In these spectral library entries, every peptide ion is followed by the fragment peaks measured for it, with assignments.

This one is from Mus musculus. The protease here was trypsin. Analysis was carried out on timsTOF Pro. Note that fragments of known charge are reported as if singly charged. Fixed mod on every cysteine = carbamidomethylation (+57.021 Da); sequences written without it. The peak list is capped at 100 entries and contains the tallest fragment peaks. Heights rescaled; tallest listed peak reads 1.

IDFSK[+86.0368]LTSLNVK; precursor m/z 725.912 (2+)
(235.108 0.012) "FS internal"|(343.196 0.012) "y3-NH3"|(360.222 0.030) "y3"|(374.241 0.012)|(376.188 0.036) "b3"|(431.234 0.017)
(437.205 0.011)|(449.239 0.025) "FSK[+86.0368] internal"|(463.216 0.021) "b4"|(473.309 0.051) "y4"|(546.253 0.026)|(560.340 0.136) "y5"
(564.266 0.047) "DFSK[+86.0368] internal"|(610.349 0.011)|(649.357 0.021) "a5"|(653.338 0.011)|(659.337 0.014) "b5-H2O"|(660.863 0.012) "y11-NH3 2+"
(661.388 0.309) "y6"|(677.348 0.101) "b5"|(687.446 0.013)|(744.402 0.010)|(772.423 0.024) "b6-H2O"|(774.471 0.415) "y7"
(790.434 0.076) "b6"|(873.479 0.017) "b7-H2O"|(891.482 0.066) "b7"|(901.566 0.018)|(988.607 0.117) "y8"|(1057.629 0.018) "y9-H2O"
(1075.637 0.157) "y9"|(1091.590 0.011) "b9"|(1202.738 0.014)|(1204.699 0.043) "y10-H2O"|(1206.638 0.013)|(1222.705 0.225) "y10"
(1222.718 0.015)|(1285.742 0.013)|(1337.734 0.068) "y11"|(1414.790 0.021)|(1432.811 0.140)|(1450.816 1.000) "precursor"
ID confidence: 90%